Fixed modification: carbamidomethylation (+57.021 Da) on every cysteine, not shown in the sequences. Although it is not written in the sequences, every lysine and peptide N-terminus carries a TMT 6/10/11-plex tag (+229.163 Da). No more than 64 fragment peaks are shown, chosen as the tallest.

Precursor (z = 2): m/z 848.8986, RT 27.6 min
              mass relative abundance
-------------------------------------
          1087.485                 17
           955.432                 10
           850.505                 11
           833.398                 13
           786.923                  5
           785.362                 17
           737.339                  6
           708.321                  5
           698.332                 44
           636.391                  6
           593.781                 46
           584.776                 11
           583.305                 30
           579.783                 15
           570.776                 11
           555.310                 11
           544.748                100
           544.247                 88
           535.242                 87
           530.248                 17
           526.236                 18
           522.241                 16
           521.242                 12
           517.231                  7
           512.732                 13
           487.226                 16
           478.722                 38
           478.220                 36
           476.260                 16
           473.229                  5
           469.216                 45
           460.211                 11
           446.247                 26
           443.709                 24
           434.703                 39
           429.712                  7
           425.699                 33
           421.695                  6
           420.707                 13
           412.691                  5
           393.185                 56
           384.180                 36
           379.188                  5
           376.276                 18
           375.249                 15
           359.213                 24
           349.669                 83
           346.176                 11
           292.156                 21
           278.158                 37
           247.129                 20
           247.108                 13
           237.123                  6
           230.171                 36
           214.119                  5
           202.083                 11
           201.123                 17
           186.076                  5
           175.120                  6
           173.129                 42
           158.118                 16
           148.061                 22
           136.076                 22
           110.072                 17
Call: ESHDSTSNVYTVE (firm, 99%)
PTMs: only the fixed ones; Precursor mass error: +2.1 ppm; Cleavages seen: 11 of 12; Observed mass: 1695.783 Da; Residues whose order the peaks leave open: Y10-T11
Fragment ions: 110.072 is H immonium, 136.076 is Y immonium, 148.061 is y1+, 173.129 is internal TV-CO, 201.123 is internal TV, 202.083 is internal SN, 214.119 is internal NV, 230.171 is cleaved tag, 247.129 is y2+, 359.213 is b1+, 434.703 is b6-H2O++, 443.709 is b6++, 446.247 is b2+, 478.220 is b7-H2O++, 478.722 is b7-H2O++ isotope, 487.226 is b7++, 535.242 is b8-H2O++, 544.247 is b8++, 544.748 is b8++ isotope, 555.310 is a3+, 583.305 is b3+, 584.776 is b9-H2O++, 593.781 is b9++, 698.332 is b4+, 785.362 is b5+, 955.432 is b7-H2O+, 1087.485 is b8+

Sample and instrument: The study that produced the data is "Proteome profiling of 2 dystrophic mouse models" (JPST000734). The sample analysed here came from Mus musculus. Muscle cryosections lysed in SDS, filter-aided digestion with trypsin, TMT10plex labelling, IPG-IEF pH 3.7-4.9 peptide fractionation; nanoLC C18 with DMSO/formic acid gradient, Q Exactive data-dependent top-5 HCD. The digesting enzyme was trypsin. Instrument and fragmentation method: Q Exactive, HCD.